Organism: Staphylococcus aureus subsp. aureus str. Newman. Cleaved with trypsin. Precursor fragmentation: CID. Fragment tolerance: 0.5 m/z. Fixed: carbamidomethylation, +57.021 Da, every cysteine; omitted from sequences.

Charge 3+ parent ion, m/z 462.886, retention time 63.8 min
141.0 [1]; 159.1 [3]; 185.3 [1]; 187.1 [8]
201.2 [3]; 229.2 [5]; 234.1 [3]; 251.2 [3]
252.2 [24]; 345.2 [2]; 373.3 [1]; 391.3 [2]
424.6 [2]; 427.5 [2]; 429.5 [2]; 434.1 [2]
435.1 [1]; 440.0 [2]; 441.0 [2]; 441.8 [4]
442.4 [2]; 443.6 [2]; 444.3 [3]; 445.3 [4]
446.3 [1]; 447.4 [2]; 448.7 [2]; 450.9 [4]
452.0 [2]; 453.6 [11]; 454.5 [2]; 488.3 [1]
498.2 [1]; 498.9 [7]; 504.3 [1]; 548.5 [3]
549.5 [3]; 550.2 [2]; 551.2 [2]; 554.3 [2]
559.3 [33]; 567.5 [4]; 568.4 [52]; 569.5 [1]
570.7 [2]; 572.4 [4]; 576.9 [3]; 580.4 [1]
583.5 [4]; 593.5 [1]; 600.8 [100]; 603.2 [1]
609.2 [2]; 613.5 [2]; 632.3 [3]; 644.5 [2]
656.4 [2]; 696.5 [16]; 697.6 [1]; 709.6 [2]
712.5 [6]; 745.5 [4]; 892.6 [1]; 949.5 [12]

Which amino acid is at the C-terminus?
Lysine, written K.

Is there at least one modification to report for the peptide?
Yes, as follows: a heavy SILAC label on K12.

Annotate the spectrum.
- 159.1: a2
- 187.1: b2
- 234.1: y2-H2O
- 252.2: y2
- 391.3: b4
- 442.4: y7(2+)
- 498.9: y8(2+)
- 559.3: b10-H2O(2+)
- 568.4: b10(2+)
- 572.4: y9(2+)
- 600.8: y10(2+)

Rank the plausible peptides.
- GEGFLTDHYDPK[+8.0142] (very strong, 99%)

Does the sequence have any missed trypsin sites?
No missed sites.

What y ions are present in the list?
y2, y7, y8, y9 and y10.

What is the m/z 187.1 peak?
The peak at m/z 187.1 belongs to b2, i.e. the first 2 residues (GE), charge 1+.